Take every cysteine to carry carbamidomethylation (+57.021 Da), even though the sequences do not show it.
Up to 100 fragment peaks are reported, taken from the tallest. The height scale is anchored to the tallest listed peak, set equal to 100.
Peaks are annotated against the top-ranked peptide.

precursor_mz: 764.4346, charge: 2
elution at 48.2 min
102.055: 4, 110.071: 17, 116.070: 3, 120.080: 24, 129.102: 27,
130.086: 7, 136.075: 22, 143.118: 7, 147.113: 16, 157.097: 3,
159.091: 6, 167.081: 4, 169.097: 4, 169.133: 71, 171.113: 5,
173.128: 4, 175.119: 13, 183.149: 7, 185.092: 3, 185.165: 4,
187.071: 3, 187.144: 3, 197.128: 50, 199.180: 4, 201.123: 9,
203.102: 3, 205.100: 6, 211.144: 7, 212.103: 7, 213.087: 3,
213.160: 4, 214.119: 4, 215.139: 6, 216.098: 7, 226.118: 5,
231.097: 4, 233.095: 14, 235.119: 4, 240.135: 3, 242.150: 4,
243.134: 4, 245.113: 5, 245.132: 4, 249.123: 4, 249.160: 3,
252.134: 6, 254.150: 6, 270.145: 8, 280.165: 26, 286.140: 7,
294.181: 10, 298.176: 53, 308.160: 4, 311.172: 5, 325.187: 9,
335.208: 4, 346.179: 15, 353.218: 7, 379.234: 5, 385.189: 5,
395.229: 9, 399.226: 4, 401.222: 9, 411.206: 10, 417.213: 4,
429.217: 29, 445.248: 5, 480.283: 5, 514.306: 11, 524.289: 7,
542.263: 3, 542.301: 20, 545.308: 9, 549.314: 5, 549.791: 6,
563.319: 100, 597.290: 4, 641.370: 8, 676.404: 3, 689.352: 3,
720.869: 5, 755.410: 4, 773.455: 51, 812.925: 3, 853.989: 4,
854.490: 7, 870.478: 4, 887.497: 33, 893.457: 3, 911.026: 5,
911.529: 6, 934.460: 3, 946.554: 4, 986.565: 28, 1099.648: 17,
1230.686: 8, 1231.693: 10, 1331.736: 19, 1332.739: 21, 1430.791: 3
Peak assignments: 147.113 y1, 294.181 y2, 395.229 y3, 563.319 y5, 676.404 y6, 773.455 y7, 887.497 y8, 986.565 y9, 1099.648 y10, 1230.686 y11, 1331.736 y12, 197.128 b2, 298.176 b3, 429.217 b4, 542.301 b5, 641.370 b6, 755.410 b7, 129.102 y1-H2O, 130.086 y1-NH3, 545.308 y5-H2O, 870.478 y8-NH3, 280.165 b3-H2O, 411.206 b4-H2O, 524.289 b5-H2O, 169.133 a2, 401.222 a4, 514.306 a5, 169.097 internal-PA, 173.128 internal-VT-CO, 183.149 internal-PL-CO, 185.165 internal-LV-CO, 201.123 internal-VT, 205.100 internal-TM-CO, 211.144 internal-PL, 212.103 internal-NP, 213.160 internal-LV, 214.119 internal-VN, 233.095 internal-TM, 245.132 internal-ML, 249.123 internal-TF, 252.134 internal-PAT-H2O, 270.145 internal-PAT, 311.172 internal-VNP, 325.187 internal-NPL, 346.179 internal-TML, 379.234 internal-PLPA, 417.213 internal-PATF, 445.248 internal-VTML, 480.283 internal-PLPAT, 120.080 imm(F), 1231.693 y11 isotope, 1332.739 y12 isotope
Candidate peptides: {"PVTMLVNPLPATFK": "99%"}
Elemental formula: C72H118N16O18S
Calculated monoisotopic mass: 1526.8531 Da
Mass error: +1.0 ppm
Share of listed intensity explained: 77%
Backbone bonds with an ion: 11 of 13
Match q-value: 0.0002
Cleavage: one end was not made by the enzyme
Order taken from the database: P1-V2, P10-A11

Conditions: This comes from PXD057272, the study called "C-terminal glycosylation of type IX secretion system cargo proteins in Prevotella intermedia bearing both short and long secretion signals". The sample originates from Prevotella intermedia ATCC 25611 = DSM 20706. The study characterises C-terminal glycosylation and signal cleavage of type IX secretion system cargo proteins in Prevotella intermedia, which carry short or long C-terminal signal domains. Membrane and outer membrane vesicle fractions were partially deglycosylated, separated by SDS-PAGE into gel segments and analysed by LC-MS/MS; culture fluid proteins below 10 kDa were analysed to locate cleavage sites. Conditions of this sample: strain: ATCC 25611; medium: brain-heart infusion and tryptic soy broth with hemin, vitamin K and cysteine; time: 24 h growth. The digestion used trypsin. Instrument: Orbitrap Fusion Lumos.